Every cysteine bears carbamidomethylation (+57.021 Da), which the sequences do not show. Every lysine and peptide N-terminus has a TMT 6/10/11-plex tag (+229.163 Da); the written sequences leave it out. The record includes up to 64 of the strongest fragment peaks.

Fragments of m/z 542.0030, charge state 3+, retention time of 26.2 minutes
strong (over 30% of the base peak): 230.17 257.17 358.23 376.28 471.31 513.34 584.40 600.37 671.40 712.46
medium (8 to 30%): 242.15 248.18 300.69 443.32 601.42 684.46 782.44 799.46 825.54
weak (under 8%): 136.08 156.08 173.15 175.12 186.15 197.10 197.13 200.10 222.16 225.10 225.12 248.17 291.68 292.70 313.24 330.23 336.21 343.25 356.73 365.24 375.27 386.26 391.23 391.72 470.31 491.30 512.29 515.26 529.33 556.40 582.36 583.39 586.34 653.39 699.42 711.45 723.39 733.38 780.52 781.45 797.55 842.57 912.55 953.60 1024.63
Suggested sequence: QILQLQASHK [firm, 99%]
PTMs: only the fixed ones; Elemental formula: C67[13C]8H128N18[15N]2O19; Calculated monoisotopic mass: 1622.9874 Da; Share of listed intensity explained: 86%; Bonds covered: 9 of 9; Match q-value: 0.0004; Protein's organism: Rattus norvegicus; Order taken from the database: none
Assignments: 197.10 [internal SH-CO] | 200.10 [internal QA] | 225.10 [internal SH] | 230.17 [intact tag] | 242.15 [internal LQ] | 257.17 [y2^2+] | 291.68 [y3-H2O^2+] | 300.69 [y3^2+] | 330.23 [a1] | 336.21 [y4^2+] | 358.23 [b1] | 376.28 [y1] | 391.23 [y5-H2O^2+] | 391.72 [y5-NH3^2+] | 443.32 [a2] | 471.31 [b2] | 512.29 [y7-NH3^2+] | 513.34 [y2] | 556.40 [a3] | 582.36 [y3-H2O] | 584.40 [b3] | 600.37 [y3] | 653.39 [y4-H2O] | 671.40 [y4] | 684.46 [a4] | 712.46 [b4] | 781.45 [y5-H2O] | 782.44 [y5-NH3] | 797.55 [a5] | 799.46 [y5] | 825.54 [b5] | 912.55 [y6] | 953.60 [b6] | 1024.63 [b7]

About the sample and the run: The sample under study is from Rattus norvegicus. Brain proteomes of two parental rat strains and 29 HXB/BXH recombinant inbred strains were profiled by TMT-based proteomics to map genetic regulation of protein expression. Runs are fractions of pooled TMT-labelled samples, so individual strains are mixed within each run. Experimental condition: material: whole brain. Protease: trypsin. Tandem mass spectra were obtained on Orbitrap Fusion by means of HCD fragmentation.